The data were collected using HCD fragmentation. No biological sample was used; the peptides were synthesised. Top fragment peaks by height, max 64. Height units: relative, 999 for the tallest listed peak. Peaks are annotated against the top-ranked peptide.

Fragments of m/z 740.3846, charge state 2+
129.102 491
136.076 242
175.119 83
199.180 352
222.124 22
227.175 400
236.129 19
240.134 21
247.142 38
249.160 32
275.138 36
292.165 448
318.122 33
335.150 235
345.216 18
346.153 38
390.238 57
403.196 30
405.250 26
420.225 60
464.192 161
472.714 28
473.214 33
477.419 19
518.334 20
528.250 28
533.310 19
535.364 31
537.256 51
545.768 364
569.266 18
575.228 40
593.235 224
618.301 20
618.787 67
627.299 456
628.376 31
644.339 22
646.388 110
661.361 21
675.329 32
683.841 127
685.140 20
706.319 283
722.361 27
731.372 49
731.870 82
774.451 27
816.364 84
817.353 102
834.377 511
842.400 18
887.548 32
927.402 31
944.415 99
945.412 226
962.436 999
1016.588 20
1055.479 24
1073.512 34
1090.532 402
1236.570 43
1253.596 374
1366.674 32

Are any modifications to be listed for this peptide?
Yes. Reportable: carbamidomethylation on C10.

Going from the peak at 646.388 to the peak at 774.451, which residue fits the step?
Subtraction gives 128.063, which matches the residue mass of glutamine (Q) (128.059).

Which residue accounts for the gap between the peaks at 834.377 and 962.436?
The gap equals 128.059 and corresponds to glutamine (Q), which has a residue mass of 128.059.

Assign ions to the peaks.
immonium Y at 136.076; y1 at 175.119; a2 at 199.180; b2 at 227.175; internal YK at 292.165; y2-17 at 318.122; y2 at 335.150; b3 at 390.238; internal LYK at 405.250; internal YKQ at 420.225; y3 at 464.192; y7-18^2 at 472.714; y7-18^2 iso1 at 473.214; b4 at 518.334; internal LYKQ at 533.310; y8-17^2 at 537.256; y8^2 at 545.768; y4-18 at 575.228; y4 at 593.235; y9-18^2 at 618.301; y9-17^2 at 618.787; y9^2 at 627.299; b5-18 at 628.376; b5 at 646.388; y10-17^2 at 675.329; y10^2 at 683.841; y5 at 706.319; precursor-18^2 at 731.372; precursor-17^2 at 731.870; b6 at 774.451; y6-18 at 816.364; y6-17 at 817.353; y6 at 834.377; y7-17 at 945.412; y7 at 962.436; y8-17 at 1073.512; y8 at 1090.532; y9-17 at 1236.570; y9 at 1253.596; y10 at 1366.674

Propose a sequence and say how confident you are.
LLYKQQLEEC(cam)R
Conf.: 99%
Runners-up: nothing close

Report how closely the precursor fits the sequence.
The m/z calculates to 740.3849, so the error is -0.3 ppm.

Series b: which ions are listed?
b2, b3, b4, b5 and b6.

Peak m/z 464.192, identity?
It is y3 at m/z 464.192: the last 3 residues (ECR), charge 1+.